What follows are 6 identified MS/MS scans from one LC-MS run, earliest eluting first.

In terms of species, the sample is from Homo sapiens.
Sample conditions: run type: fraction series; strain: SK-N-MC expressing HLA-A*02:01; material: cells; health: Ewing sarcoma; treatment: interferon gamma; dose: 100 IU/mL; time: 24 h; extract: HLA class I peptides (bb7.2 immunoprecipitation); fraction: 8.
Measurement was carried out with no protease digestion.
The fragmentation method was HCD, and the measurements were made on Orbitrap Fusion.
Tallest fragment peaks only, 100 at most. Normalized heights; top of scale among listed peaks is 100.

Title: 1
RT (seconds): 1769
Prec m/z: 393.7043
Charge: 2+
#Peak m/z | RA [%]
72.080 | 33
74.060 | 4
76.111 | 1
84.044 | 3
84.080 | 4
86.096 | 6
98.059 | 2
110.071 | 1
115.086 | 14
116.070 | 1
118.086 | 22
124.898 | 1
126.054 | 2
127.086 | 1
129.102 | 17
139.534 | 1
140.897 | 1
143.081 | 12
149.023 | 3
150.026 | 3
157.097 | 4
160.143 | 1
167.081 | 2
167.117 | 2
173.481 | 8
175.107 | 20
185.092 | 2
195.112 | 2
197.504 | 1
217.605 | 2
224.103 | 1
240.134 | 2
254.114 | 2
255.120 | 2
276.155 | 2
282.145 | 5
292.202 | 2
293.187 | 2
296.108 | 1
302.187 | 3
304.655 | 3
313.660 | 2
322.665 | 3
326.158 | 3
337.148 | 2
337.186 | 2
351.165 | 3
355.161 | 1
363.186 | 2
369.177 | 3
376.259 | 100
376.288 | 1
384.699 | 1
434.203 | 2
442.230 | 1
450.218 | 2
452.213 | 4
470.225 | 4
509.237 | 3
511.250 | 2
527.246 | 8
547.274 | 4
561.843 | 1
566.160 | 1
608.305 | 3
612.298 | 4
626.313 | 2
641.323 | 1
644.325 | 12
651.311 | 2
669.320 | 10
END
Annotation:
ion	m/z
y1 +V	118.086
y2 +G	175.107
y3 +T	276.155
y4 +S	363.186
y5 +S	450.218
y6 +P	547.274
y7 +P	644.325
b2 +AA	143.081
b3 +P	240.134
b4 +P	337.186
b6 +SS	511.250
b7 +T	612.298
b8 +G	669.320
y2-H2O	157.097
y7-H2O	626.313
b8-H2O	651.311
a2	115.086
a8	641.323
prec-H2O++	384.699
int. PPS	282.145
int. PPSS	369.177
int. PPSST	470.225
int. PPSSTG	527.246
V immonium	72.080
T immonium	74.060
Best candidate: AAPPSSTGV
Assignment confidence: 0.99
Runners-up: none found

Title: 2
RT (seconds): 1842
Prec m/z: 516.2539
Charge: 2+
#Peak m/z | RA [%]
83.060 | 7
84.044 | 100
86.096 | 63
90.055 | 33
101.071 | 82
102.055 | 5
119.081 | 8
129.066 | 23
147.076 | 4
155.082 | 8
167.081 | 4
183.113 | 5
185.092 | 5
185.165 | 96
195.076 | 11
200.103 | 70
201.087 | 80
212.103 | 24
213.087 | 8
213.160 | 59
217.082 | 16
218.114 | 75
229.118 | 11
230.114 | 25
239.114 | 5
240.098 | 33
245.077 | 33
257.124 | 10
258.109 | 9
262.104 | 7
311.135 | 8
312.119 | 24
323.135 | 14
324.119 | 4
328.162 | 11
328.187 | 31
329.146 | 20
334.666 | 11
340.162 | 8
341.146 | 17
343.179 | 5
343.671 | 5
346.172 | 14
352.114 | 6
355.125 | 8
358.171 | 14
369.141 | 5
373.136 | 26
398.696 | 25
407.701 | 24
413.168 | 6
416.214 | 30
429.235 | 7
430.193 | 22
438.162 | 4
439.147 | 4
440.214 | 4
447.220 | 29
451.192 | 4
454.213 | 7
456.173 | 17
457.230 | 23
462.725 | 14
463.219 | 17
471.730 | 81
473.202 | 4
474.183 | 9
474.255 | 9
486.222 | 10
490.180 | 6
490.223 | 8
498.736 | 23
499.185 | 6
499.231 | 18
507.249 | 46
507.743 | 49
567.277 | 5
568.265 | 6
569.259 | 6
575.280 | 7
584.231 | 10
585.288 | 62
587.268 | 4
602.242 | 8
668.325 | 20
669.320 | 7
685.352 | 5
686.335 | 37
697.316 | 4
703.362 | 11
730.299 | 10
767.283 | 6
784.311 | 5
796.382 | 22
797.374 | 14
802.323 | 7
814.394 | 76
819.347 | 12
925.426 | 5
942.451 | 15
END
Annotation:
ion	m/z
y1 +A	90.055
y2 +Q	218.114
y3 +Q	346.172
y4 +T	447.220
y5 +Q	575.280
y7 +DE	819.347
b2 +VL	213.160
b3 +D	328.187
b4 +E	457.230
b5 +Q	585.288
b6 +T	686.335
b7 +Q	814.394
b8 +Q	942.451
y2-H2O	200.103
y2-NH3	201.087
y3-H2O	328.162
y3-NH3	329.146
y4-NH3	430.193
y7-NH3	802.323
b5-H2O	567.277
b5-NH3	568.265
b6-H2O	668.325
b7-H2O	796.382
b7-NH3	797.374
b8-NH3	925.426
a2	185.165
a4	429.235
prec-H2O++	507.249
prec-NH3++	507.743
int. QT-H2O	212.103
int. DE-CO	217.082
int. LD	229.118
int. QT	230.114
int. EQ-H2O	240.098
int. DE	245.077
int. QQ	257.124
int. EQ	258.109
int. QTQ-H2O	340.162
int. DEQ-H2O	355.125
int. QTQ	358.171
int. DEQ	373.136
int. DEQT	474.183
int. LDEQ	486.222
E-H2O immonium	84.044
L/I immonium	86.096
Q immonium	101.071
E immonium	102.055
Best candidate: VLDEQTQQA
Assignment confidence: 0.99
Runners-up: none found

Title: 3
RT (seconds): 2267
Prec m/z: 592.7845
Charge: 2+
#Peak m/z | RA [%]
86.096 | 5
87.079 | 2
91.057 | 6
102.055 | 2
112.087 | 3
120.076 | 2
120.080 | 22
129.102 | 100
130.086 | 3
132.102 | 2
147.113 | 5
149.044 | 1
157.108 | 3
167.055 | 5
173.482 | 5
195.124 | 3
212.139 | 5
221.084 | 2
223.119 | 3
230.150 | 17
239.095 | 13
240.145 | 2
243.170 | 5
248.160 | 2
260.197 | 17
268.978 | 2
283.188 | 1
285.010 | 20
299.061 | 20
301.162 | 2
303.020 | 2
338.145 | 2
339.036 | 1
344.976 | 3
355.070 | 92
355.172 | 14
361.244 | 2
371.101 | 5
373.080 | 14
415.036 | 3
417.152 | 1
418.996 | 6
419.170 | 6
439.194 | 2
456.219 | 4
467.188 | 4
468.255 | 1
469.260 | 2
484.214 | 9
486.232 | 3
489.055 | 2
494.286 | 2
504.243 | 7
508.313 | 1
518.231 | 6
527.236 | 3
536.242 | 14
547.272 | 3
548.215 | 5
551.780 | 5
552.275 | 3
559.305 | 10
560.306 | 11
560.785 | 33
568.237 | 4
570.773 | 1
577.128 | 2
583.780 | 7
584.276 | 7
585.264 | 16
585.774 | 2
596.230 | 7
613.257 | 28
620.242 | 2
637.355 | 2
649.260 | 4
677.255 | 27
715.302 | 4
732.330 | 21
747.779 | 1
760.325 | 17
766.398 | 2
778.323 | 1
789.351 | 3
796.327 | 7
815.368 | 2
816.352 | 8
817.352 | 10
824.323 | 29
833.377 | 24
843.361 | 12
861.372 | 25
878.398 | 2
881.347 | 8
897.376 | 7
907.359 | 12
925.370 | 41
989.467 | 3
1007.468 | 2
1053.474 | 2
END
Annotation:
ion	m/z
y1 +I	132.102
y2 +K	260.197
y3 +T	361.244
y4 +F	508.313
y5 +E	637.355
y6 +E	766.398
b3 +RM[Oxidation]D	419.170
b4 +E	548.215
b5 +E	677.255
b6 +F	824.323
b7 +T	925.370
b8 +K	1053.474
b8++	527.236
y2-NH3	243.170
b2-CH4SO	240.145
b3-CH4SO	355.172
b4-CH4SO	484.214
b5-CH4SO	613.257
b6-CH4SO	760.325
b7-CH4SO	861.372
b7-H2O	907.359
b8-CH4SO	989.467
b8-H2O++	518.231
a5	649.260
a6	796.327
a7	897.376
prec-CH4SO++	560.785
prec-H2O++	583.780
prec-NH3++	584.276
L/I immonium	86.096
E immonium	102.055
R-NH3 immonium	112.087
F immonium	120.080
Best candidate: RM[Oxidation]DEEFTKI
Assignment confidence: 0.99
Runners-up: none found

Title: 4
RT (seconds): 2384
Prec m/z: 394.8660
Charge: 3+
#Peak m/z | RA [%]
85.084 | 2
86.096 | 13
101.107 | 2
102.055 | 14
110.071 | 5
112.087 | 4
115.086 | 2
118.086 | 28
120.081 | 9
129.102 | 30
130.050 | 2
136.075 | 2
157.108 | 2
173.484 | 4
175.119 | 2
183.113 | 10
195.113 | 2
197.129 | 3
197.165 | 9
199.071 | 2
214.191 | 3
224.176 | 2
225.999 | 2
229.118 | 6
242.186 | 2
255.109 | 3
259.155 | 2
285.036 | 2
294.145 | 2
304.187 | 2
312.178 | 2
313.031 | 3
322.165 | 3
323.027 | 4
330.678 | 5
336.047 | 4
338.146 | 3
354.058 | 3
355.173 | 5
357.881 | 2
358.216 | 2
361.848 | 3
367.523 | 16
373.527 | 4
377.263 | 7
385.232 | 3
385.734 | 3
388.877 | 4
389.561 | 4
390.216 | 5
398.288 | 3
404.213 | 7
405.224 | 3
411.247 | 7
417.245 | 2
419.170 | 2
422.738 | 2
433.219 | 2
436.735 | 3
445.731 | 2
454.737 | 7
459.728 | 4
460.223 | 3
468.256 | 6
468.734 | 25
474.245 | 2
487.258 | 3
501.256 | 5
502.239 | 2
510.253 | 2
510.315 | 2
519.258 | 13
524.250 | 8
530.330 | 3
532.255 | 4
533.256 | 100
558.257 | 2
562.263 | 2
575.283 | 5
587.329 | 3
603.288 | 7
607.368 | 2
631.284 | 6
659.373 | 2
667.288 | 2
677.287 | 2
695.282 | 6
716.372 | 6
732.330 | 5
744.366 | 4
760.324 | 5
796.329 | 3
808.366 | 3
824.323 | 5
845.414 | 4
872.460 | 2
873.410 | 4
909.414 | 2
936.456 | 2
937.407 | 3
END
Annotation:
ion	m/z
y1 +V	118.086
b2 +KI	242.186
b3++ +M[Oxidation]	195.113
b5++ +DR	330.678
b6++ +F	404.213
b7 +E	936.456
b7++	468.734
b8++ +E	533.256
y2-H2O	229.118
b2-H2O	224.176
b5-NH3++	322.165
b7-CH4SO	872.460
b7-H2O++	459.728
b7-NH3++	460.223
b8-H2O++	524.250
a1	101.107
a2	214.191
int. M[Oxidation]DR	419.170
int. RFE	433.219
int. IM[Oxidation]DR	532.255
int. RFEE	562.263
L/I immonium	86.096
E immonium	102.055
R-NH3 immonium	112.087
F immonium	120.081
Best candidate: KIM[Oxidation]DRFEEV
Assignment confidence: 0.99
Runners-up: none found

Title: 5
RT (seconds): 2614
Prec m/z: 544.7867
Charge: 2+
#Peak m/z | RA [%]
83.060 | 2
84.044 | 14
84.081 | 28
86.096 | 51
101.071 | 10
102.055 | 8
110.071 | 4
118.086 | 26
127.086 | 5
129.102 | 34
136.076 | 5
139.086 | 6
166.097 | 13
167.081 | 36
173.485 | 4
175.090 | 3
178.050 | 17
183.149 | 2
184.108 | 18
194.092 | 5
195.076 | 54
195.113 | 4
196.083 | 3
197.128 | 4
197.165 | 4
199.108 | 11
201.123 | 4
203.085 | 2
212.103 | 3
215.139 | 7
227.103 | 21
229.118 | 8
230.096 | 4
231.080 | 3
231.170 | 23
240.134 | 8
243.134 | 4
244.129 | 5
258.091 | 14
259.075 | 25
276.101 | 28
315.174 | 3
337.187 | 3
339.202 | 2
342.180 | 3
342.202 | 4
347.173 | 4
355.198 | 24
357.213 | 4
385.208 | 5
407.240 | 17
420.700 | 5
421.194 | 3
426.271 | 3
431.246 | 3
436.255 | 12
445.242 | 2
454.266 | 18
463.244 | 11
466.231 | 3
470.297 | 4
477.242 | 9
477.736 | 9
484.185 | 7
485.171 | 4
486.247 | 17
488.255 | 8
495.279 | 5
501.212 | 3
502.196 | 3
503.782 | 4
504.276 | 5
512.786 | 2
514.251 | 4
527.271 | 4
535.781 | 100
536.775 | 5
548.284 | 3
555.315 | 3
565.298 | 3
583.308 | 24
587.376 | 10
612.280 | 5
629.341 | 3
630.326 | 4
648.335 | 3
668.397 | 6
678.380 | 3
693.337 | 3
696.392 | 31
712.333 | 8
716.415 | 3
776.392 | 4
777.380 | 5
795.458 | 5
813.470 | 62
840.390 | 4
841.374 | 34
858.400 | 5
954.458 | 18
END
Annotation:
ion	m/z
y1 +V	118.086
y2 +L	231.170
y5 +KVE	587.376
y6 +E	716.415
y7 +P	813.470
y7++	407.240
b2 +QM[Oxidation]	276.101
b4 +PE	502.196
b7 +KVE	858.400
b8++ +L	486.247
y3-H2O	342.202
y7-H2O	795.458
b2-CH4SO	212.103
b2-H2O	258.091
b2-NH3	259.075
b4-H2O	484.185
b4-NH3	485.171
b5-H2O	612.280
b6-NH3	712.333
b7-H2O	840.390
b7-NH3	841.374
b7-H2O++	420.700
b7-NH3++	421.194
b8-NH3	954.458
b8-H2O++	477.242
b8-NH3++	477.736
a1	101.071
prec-CH4SO++	512.786
prec-H2O++	535.781
int. PE-CO	199.108
int. VE-CO	201.123
int. EL-CO	215.139
int. PE	227.103
int. VE	229.118
int. EL	243.134
int. PEK-H2O	337.187
int. EKV-H2O	339.202
int. PEK	355.198
int. EKV	357.213
int. PEKV	454.266
int. KVEL	470.297
int. PEKVE	583.308
int. PEKVEL	696.392
E-H2O immonium	84.044
K-NH3 immonium	84.081
L/I immonium	86.096
E immonium	102.055
Best candidate: QM[Oxidation]PEKVELV
Assignment confidence: 0.99
Runners-up: none found

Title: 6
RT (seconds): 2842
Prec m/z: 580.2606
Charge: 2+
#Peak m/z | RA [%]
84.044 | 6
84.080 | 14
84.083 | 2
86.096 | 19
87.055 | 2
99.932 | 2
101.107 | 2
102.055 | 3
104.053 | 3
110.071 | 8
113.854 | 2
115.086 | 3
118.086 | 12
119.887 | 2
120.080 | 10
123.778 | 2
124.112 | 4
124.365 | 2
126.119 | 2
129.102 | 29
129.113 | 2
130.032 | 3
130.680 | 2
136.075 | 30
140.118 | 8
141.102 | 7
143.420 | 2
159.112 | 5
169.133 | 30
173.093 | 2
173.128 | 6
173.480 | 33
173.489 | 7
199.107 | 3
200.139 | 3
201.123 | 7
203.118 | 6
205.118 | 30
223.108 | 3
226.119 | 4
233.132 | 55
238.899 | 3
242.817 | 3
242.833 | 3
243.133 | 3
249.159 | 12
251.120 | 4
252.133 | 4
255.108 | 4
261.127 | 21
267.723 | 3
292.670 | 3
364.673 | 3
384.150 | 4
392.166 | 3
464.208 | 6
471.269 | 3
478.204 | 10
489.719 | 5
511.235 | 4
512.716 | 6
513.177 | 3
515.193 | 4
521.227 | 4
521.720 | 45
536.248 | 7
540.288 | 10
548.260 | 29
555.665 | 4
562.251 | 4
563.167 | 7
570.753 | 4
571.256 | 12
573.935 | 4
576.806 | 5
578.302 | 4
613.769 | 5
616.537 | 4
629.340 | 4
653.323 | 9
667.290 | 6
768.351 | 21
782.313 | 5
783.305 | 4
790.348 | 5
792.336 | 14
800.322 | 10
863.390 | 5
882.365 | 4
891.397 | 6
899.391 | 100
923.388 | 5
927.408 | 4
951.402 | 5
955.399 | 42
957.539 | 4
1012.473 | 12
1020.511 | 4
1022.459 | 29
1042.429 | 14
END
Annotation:
ion	m/z
y1 +V	118.086
y2 +S	205.118
y5 +REY	653.323
y6 +D	768.351
y7 +M	899.391
y8 +I	1012.473
b2 +M[Oxidation]I	261.127
b3 +M	392.166
b6 +DRE	792.336
b7 +Y	955.399
b7++	478.204
b8 +S	1042.429
b8++	521.720
y7-NH3	882.365
b7-CH4SO	891.397
b8-H2O++	512.716
a2	233.132
a7	927.408
prec-CH4SO++	548.260
prec-H2O++	571.256
int. REYS	536.248
E-H2O immonium	84.044
L/I immonium	86.096
E immonium	102.055
M immonium	104.053
R immonium	129.113
Y immonium	136.075
Best candidate: M[Oxidation]IMDREYSV
Assignment confidence: 0.99
Runners-up: none found